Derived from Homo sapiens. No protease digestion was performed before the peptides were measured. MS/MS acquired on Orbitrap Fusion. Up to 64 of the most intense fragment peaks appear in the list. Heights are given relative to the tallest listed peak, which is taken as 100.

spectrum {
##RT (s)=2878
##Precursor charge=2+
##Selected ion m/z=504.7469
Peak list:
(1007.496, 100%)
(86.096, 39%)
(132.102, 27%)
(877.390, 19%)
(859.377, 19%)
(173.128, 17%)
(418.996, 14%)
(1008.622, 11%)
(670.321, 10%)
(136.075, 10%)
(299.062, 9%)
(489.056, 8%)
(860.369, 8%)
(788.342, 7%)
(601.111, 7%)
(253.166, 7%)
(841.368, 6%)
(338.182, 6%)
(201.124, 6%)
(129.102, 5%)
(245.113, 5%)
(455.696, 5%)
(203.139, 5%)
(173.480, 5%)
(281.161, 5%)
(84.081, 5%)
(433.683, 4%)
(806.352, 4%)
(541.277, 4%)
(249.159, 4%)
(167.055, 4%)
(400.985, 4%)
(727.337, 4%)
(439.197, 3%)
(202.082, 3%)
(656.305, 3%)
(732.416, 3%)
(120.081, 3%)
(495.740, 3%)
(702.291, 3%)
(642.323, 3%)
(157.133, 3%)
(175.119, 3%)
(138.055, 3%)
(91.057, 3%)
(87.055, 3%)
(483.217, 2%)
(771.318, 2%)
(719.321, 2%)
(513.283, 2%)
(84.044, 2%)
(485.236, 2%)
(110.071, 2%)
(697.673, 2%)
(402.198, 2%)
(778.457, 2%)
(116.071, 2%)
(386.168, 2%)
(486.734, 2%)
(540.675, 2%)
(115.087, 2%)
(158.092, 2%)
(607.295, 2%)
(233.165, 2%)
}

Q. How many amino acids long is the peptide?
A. 10 residues in total.

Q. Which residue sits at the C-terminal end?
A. Leucine or isoleucine [L/I].

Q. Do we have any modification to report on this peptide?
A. No modifications to list.

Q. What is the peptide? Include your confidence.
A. SLNSTTDSAL
Assignment confidence: high, 99%

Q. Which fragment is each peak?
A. 86.096 (imm L/I), 87.055 (imm N), 132.102 (y1+), 173.128 (a2+), 201.124 (b2+), 203.139 (y2+), 402.198 (b4+), 485.236 (b5-H2O+), 495.740 (precursor-H2O++), 607.295 (y6+), 702.291 (b7-NH3+), 719.321 (b7+), 788.342 (b8-H2O+), 806.352 (b8+), 859.377 (b9-H2O+), 860.369 (b9-NH3+), 877.390 (b9+)

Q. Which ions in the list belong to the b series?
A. b2, b4, b7, b8 and b9.

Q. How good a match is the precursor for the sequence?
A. Theoretical m/z 504.7458; mass error +2.1 ppm.

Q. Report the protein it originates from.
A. Regulator of G-protein signaling 14 (RGS14, O43566), residues 557 to 566.

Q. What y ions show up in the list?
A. y1, y2 and y6.